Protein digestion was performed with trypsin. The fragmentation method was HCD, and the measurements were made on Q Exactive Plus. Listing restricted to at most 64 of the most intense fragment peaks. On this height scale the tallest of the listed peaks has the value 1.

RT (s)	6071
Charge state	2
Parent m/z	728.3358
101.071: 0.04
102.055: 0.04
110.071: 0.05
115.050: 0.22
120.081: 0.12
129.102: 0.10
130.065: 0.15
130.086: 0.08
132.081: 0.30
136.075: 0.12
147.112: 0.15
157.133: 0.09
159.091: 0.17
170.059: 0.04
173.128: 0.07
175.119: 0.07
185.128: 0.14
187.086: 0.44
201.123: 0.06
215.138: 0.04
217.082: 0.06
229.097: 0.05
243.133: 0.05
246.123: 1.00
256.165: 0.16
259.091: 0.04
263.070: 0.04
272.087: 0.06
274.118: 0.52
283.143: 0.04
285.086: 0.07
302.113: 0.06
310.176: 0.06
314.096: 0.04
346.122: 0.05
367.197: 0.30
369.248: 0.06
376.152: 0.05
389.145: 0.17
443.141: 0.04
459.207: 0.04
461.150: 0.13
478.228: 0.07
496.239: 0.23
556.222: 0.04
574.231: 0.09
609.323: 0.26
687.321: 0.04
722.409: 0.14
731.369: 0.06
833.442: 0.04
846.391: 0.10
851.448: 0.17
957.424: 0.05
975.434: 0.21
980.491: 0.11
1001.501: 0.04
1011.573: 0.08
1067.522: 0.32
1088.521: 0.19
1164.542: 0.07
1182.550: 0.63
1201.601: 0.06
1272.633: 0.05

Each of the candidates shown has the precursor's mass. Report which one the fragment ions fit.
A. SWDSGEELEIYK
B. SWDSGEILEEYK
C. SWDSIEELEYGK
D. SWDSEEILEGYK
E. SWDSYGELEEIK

(D)
Matched fragment ions of the b and y series: 7 for A, 7 for B, 9 for C, 12 for D and 6 for E.

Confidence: very high
Ions assigned: [(147.112, "y1"), (310.176, "y2"), (367.197, "y3"), (496.239, "y4"), (609.323, "y5"), (722.409, "y6"), (851.448, "y7"), (980.491, "y8"), (1067.522, "y9"), (1182.550, "y10"), (274.118, "b2"), (389.145, "b3"), (129.102, "y1-18"), (130.086, "y1-17"), (478.228, "y4-18"), (833.442, "y7-18"), (1164.542, "y10-18"), (246.123, "a2"), (215.138, "internal-EI-28"), (217.082, "internal-SE"), (243.133, "internal-EI"), (259.091, "internal-EE"), (302.113, "internal-WD"), (346.122, "internal-SEE"), (459.207, "internal-SEEI"), (461.150, "internal-DSEE"), (102.055, "immonium E"), (136.075, "immonium Y"), (159.091, "immonium W")]